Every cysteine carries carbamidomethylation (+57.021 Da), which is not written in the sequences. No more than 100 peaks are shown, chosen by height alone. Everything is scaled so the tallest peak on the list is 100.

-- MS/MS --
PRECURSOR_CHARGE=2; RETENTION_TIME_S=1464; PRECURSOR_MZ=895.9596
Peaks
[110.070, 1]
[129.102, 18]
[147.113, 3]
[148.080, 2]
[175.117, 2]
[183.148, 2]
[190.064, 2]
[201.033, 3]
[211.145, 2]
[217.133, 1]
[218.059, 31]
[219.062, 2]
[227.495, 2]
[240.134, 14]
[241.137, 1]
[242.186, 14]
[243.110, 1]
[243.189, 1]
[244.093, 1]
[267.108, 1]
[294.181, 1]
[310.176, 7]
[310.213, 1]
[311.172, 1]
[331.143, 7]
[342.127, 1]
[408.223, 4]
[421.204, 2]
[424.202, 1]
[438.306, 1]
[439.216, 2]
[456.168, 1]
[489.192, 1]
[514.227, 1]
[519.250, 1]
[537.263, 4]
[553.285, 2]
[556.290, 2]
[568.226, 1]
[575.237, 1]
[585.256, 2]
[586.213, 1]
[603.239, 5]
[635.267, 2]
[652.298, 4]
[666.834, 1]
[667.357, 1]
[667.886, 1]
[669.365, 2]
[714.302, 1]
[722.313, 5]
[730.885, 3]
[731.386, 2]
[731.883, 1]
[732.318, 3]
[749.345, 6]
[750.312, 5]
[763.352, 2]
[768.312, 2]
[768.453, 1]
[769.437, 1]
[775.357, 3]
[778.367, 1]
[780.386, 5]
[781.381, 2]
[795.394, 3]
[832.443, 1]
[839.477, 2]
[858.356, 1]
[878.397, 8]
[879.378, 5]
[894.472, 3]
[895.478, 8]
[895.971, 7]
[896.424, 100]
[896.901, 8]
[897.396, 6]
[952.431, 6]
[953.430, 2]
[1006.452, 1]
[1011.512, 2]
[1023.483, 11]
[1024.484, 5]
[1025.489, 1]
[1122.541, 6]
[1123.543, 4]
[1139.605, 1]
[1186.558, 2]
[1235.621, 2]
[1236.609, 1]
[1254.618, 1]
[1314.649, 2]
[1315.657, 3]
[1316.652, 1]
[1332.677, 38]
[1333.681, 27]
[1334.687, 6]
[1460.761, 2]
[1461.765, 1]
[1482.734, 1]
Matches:
1. GCLKPIVAGDQNVEYK: 99%
Modifications: only the fixed ones
Elemental formula: C78H127N21O25S
Calculated mass: 1789.9033 Da
Precursor mass error: +0.8 ppm
Cleavages seen: 12 of 15
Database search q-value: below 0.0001
Protein's organism: Bos taurus
Measured neutral mass: 1789.905 Da
Residues the ladder does not order: G1-C2, G9-D10, N12-V13
Identified fragments: 129.10 (y1-H2O); 147.11 (y1); 183.15 (internal-PI-CO); 190.06 (a2); 211.15 (internal-PI); 218.06 (b2); 219.06 (b2 iso1); 242.19 (internal-LK); 243.19 (internal-LK iso1); 244.09 (internal-DQ); 310.18 (y2); 310.21 (internal-PIV); 331.14 (b3); 421.20 (y3-H2O); 438.31 (internal-KPIV); 439.22 (y3); 556.29 (b5); 666.83 (y12++); 669.37 (b6); 730.89 (y13++); 731.39 (y13++ iso1); 731.88 (y13++ iso2); 763.35 (y6-NH3); 768.45 (b7); 780.39 (y6); 839.48 (b8); 878.40 (y7-NH3); 952.43 (y8); 953.43 (y8 iso1); 1006.45 (y9-NH3); 1011.51 (b10); 1023.48 (y9); 1024.48 (y9 iso1); 1025.49 (y9 iso2); 1122.54 (y10); 1123.54 (y10 iso1); 1139.61 (b11); 1235.62 (y11); 1236.61 (b12-NH3); 1314.65 (y12-H2O); 1315.66 (y12-NH3); 1316.65 (y12-NH3 iso1); 1332.68 (y12); 1333.68 (y12 iso1); 1334.69 (y12 iso2); 1460.76 (y13); 1461.77 (y13 iso1)

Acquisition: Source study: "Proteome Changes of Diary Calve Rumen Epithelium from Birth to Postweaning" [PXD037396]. Organism(s): Bos taurus. Sample conditions: strain: Holstein; material: rumen epithelium. The protease used was trypsin. For these measurements the instrument was Q Exactive HF and fragmentation was done by HCD.